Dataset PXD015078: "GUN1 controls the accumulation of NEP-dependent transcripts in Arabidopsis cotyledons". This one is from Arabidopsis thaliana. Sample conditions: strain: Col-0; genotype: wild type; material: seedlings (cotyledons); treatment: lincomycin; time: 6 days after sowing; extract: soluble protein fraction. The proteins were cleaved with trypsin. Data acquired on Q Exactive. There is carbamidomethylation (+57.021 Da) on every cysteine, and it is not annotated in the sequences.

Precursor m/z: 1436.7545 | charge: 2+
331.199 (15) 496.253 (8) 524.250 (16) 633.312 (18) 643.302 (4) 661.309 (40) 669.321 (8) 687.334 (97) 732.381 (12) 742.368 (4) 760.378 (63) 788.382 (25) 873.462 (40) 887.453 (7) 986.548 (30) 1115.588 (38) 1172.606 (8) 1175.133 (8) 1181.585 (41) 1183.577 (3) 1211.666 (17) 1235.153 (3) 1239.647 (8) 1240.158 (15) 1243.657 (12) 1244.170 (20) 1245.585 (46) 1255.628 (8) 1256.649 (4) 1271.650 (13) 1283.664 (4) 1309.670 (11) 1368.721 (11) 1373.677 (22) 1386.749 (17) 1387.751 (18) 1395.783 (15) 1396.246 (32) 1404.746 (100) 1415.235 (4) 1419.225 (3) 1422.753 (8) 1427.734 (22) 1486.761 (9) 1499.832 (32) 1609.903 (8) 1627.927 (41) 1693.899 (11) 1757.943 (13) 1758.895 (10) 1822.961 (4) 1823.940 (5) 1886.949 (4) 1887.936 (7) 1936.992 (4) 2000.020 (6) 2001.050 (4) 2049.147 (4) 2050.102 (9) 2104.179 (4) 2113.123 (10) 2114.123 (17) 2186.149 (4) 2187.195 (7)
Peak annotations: 1404.746 (precursor-CH4SO(2+)); 687.334 (y7); 760.378 (b7); 1245.585 (y12); 1627.927 (b15); 1181.585 (y12-CH4SO); 873.462 (b8); 661.309 (b6); 1115.588 (b10); 1499.832 (b14); 986.548 (b9); 788.382 (y8); 1427.734 (precursor-H2O(2+)); 1373.677 (y13); 633.312 (a6); 1387.751 (b13 M+1); 1211.666 (y23-CH4SO(2+)); 1386.749 (b13); 2114.123 (y20 M+1); 524.250 (b5); 331.199 (y3); 1271.650 (b24(2+)); 732.381 (a7); 1243.657 (y23(2+)); 1368.721 (b13-H2O); 2113.123 (y20); 1486.761 (y14); 1172.606 (b11); 1609.903 (b15-H2O); 1175.133 (y22(2+)); 496.253 (a5); 669.321 (y7-H2O); 887.453 (y9); 2186.149 (b20); 1886.949 (y18); 742.368 (b7-H2O); 1822.961 (y18-CH4SO); 643.302 (b6-H2O); 1235.153 (y23-NH3(2+))
Ranking:
- ALSDHHVLLEGTLLKPNM(ox)VTPGSDSPK (prob. 99%)
Modified residues: oxidation on M18
Molecular formula: C125H206N34O41S
Calculated mass: 2871.4800 Da
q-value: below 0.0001
Residues whose order the peaks leave open: A1-D4, T12-L13, P16-M18, P21-D24, S25-K27